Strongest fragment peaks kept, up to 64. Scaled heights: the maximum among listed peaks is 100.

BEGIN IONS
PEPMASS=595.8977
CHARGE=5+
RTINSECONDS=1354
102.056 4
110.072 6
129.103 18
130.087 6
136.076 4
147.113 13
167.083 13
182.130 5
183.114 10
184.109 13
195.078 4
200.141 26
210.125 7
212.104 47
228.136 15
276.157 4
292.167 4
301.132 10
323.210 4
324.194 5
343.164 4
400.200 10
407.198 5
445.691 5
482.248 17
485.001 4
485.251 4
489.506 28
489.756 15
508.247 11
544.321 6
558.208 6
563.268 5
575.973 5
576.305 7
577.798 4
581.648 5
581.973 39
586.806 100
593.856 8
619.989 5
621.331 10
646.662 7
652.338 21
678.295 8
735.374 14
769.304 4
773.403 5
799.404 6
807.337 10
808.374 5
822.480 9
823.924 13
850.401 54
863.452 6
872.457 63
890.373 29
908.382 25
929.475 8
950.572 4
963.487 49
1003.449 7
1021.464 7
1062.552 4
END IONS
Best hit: YHVYDETIPNPTDEN[+0.9840]VHKGVEVYKK (prob. 0.95)
Mods: deamidation on N15; Molecular formula: C134H199N33O44; Bonds covered: 16 of 24; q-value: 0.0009; Protein match: L-threonine dehydrogenase (C3Y92_00550, A0A4P6HFU0); Protein positions: 66-90; Neutral mass: 2974.452 Da
Ions assigned: immonium E 102.056 | immonium H 110.072 | y1-H2O+ 129.103 | y1-NH3+ 130.087 | immonium Y 136.076 | y1+ 147.113 | b2+ 301.132 | b3+ 400.200 | b7-H2O++ 445.691 | y9++ 544.321 | int(PTDEN[+0.9840]) 558.208 | b4+ 563.268 | y15+++ 581.973 | y10++ 593.856 | y16+++ 619.989 | y17+++ 652.338 | b5+ 678.295 | y13++ 773.403 | b6+ 807.337 | y7+ 822.480 | y14++ 823.924 | y15-H2O++ 863.452 | y15++ 872.457 | b7-H2O+ 890.373 | b7+ 908.382 | y16++ 929.475 | y8+ 950.572 | b8-H2O+ 1003.449 | b8+ 1021.464

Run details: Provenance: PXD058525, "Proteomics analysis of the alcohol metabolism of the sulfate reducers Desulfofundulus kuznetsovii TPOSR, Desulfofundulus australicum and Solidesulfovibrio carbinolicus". Sample details: material: cells; genotype: wild type; treatment: electron donor: methanol; dose: 20 mM; medium: sulfate basal medium with cobalt and vitamin B12; time: mid-exponential phase. Digestion of the proteins employed trypsin. The spectra come from Orbitrap Exploris 480, and fragmentation was by HCD.